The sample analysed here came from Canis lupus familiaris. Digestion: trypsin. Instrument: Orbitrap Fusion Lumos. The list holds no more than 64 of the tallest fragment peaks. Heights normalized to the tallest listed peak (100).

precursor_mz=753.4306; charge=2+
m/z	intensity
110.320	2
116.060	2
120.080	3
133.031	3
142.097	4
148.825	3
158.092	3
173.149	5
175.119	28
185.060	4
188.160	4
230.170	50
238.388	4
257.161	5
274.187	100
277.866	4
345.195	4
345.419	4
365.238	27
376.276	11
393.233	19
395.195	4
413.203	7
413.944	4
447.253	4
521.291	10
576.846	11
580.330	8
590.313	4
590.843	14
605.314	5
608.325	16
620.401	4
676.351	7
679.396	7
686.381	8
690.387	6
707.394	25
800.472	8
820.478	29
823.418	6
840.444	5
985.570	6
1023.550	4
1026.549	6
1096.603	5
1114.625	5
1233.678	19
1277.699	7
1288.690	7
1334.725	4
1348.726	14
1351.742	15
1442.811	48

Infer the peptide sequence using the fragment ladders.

The precursor at m/z 753.4306 with charge 2+ has a neutral mass of 1504.847 Da.

Stepping through the y ions from the C-terminus, beginning from water plus a proton (19.018):
y1 175.119: +156.101 = R
y2 274.187: +99.068 = V
y? 686.381: +412.194 = a stretch that the mass alone does not identify
y? 985.570: +299.189 = a stretch that the mass alone does not identify
Last y ion to MH+: 520.28 = a gap (could be Q + Y, after taking off the terminal +229.16, in either order)

Take a proton (1.007) as the start and read the b series from the N-terminus:
b1 393.233: +392.226 = Y with the terminal +229.16
b2 521.291: +128.058 = Q
b3 608.325: +87.034 = S
b4 707.394: +99.069 = V
b5 820.478: +113.084 = L/I

Combined: (tmt)-YQSVL{412.194}VR. These steps give only the mass of each gap. Read L as L or I.

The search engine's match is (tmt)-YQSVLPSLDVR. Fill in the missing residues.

Gap 412.194 -> PSLD (412.196)
Peptide mass: 1504.845 Da (calculated).

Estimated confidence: 0.99
Labelled peaks: 158.092 y(1)-NH3, 175.119 y(1), 230.170 cleaved tag, 257.161 y(2)-NH3, 274.187 y(2), 365.238 a(1), 393.233 b(1), 413.203 int(PSLD), 521.291 b(2), 580.330 a(3), 590.313 b(3)-H2O, 608.325 b(3), 679.396 a(4), 686.381 y(6), 707.394 b(4), 820.478 b(5), 985.570 y(9), 1096.603 y(10)-NH3